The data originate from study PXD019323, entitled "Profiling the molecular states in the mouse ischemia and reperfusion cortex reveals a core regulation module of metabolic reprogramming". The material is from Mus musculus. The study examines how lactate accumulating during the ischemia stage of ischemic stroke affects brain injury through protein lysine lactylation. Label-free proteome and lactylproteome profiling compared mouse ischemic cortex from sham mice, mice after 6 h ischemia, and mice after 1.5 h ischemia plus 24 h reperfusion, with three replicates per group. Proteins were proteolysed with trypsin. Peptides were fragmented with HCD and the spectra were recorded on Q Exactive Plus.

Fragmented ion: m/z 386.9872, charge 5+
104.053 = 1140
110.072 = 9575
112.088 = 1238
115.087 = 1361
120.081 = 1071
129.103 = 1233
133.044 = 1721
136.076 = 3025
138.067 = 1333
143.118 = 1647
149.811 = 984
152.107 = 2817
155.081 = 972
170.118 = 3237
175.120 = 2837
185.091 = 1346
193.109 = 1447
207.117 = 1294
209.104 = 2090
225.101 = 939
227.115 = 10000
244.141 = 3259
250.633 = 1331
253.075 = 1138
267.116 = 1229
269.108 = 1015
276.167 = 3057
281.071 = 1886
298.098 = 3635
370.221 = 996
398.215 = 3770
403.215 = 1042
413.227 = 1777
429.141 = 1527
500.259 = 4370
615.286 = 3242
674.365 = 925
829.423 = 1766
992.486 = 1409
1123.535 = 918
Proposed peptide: SRPGLC[Carbamidomethyl]HMYK[hydroxyisobutyryl]DSHTR
P(correct): 0.90
Modifications: carbamidomethylation on C6 and hydroxyisobutyrylation on K10 | Molecular formula: C80H127N27O25S2 | Theoretical neutral mass: 1929.8938 Da | Error: +3.0 ppm | Matched intensity: 71% | Backbone bonds with an ion: 9 of 14 | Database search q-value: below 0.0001 | Taxon: Mus musculus | Neutral mass: 1929.900 Da
Assignments: M immonium at 104.053, H immonium at 110.072, R-17 immonium at 112.088, C(cam) immonium at 133.044, Y immonium at 136.076, PG internal at 155.081, y1 at 175.120, y3(2+) at 207.117, SH internal at 225.101, b2-17 at 227.115, b2 at 244.141, y4(2+) at 250.633, HM internal at 269.108, y2 at 276.167, C[Carbamidomethyl]H internal at 298.098, a4 at 370.221, b4 at 398.215, y3 at 413.227, C[Carbamidomethyl]HM internal at 429.141, y4 at 500.259, y5 at 615.286, y6 at 829.423, y7 at 992.486